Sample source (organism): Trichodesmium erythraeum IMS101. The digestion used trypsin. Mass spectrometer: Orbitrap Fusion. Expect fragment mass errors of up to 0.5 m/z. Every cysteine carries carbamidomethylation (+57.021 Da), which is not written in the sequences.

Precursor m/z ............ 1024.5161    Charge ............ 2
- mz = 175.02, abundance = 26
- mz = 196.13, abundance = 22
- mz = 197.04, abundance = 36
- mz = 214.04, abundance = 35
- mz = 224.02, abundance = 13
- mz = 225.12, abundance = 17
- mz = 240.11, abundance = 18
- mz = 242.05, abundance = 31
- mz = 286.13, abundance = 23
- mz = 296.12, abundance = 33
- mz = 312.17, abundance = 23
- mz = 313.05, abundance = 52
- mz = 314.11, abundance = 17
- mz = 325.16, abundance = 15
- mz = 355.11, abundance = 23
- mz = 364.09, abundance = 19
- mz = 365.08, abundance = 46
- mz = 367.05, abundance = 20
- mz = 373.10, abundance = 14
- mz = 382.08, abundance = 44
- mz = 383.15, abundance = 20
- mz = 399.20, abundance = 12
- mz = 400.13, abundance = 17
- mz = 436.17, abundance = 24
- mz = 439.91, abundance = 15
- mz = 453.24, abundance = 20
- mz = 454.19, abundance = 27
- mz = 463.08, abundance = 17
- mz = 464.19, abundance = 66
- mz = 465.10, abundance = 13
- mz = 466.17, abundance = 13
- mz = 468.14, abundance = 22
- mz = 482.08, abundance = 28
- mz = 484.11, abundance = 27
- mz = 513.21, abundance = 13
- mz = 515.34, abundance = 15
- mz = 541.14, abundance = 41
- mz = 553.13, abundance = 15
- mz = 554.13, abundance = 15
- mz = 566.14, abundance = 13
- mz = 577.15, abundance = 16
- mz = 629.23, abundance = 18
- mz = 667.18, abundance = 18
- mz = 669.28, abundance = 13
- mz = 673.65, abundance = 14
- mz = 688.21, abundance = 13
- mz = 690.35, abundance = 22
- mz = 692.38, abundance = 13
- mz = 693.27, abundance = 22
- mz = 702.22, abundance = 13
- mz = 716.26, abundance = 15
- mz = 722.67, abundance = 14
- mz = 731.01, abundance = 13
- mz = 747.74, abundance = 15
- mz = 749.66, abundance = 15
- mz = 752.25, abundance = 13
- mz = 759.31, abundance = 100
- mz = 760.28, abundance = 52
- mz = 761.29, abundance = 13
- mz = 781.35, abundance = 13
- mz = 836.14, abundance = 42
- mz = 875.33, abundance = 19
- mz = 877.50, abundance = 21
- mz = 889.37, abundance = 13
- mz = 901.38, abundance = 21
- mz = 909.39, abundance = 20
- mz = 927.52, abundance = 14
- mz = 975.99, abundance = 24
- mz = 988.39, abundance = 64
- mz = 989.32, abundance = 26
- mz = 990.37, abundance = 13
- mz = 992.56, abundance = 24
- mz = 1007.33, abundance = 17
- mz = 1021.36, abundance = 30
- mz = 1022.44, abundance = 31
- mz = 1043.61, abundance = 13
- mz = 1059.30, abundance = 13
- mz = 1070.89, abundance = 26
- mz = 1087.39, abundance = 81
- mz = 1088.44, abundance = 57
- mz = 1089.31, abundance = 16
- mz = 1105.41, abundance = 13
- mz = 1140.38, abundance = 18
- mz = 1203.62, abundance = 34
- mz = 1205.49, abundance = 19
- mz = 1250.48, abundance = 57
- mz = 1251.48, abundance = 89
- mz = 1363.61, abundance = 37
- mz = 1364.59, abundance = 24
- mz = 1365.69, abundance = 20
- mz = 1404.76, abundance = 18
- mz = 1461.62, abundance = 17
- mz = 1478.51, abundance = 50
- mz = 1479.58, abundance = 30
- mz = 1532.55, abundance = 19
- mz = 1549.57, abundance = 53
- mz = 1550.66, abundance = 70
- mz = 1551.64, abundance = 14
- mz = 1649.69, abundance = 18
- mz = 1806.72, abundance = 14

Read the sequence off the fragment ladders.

Precursor (2+) at m/z 1024.5161: neutral mass 2047.018 Da.

y fragments, read from the C-terminus, starting with one water and one proton (19.018):
y1 175.02: +156.00 = R
y2 312.17: +137.15 = H
y4 484.11: +171.94 = a gap that fits A + T, or D + G (order open)
y5 541.14: +57.03 = G
y6 688.21: +147.07 = F
y7 759.31: +71.10 = A
y9 988.39: +229.08 = a gap that fits D + N, or K/Q + T (order open)
y10 1087.39: +99.00 = V
y11 1250.48: +163.09 = Y
y12 1363.61: +113.13 = L/I
y13 1478.51: +114.90 = D
y14 1549.57: +71.06 = A
y(n) 1806.72: +257.15 = a gap that fits A + W, or C(+57.02) + P, or E + K/Q, or R + T (order open)
Between the last y ion and the whole peptide (MH+): 241.30 = a gap that fits K/Q + L/I (order open)

For the b series, read from the N-terminus and start from a proton (1.007):
b2 242.05: +241.04 = a gap that fits K/Q + L/I (order open)
b3 313.05: +71.00 = A
b4 400.13: +87.08 = S

b 400.13 plus y 1549.57 differs from the neutral mass plus two protons by 99.33 = V

From these steps alone: <gap 241.04>ASVADLYV<gap 229.08>AFG<gap 171.94>HR. L stands for leucine or isoleucine, which have the same mass.

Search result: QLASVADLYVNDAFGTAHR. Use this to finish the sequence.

241.04 Da is QL, whose residues add up to 241.143.
229.08 Da is ND, whose residues add up to 229.070.
171.94 Da is TA, whose residues add up to 172.085.
Calculated mass 2047.012 Da; observed 2047.018 Da.

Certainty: 99%
Annotation: 175.02 -> y1, 214.04 -> a2, 224.02 -> b2-H2O, 242.05 -> b2, 296.12 -> b3-NH3, 312.17 -> y2, 313.05 -> b3, 365.08 -> y3-H2O, 382.08 -> b4-H2O, 400.13 -> b4, 466.17 -> y4-H2O, 482.08 -> b5-NH3, 484.11 -> y4, 541.14 -> y5, 553.13 -> b6-NH3, 667.18 -> b7-H2O, 688.21 -> y6, 759.31 -> y7, 760.28 -> y7 13C, 781.35 -> b8-NH3, 988.39 -> y9, 989.32 -> y9 13C, 1087.39 -> y10, 1088.44 -> y10 13C, 1250.48 -> y11, 1363.61 -> y12, 1364.59 -> y12 13C, 1478.51 -> y13, 1479.58 -> y13 13C, 1532.55 -> y14-NH3, 1549.57 -> y14, 1806.72 -> y17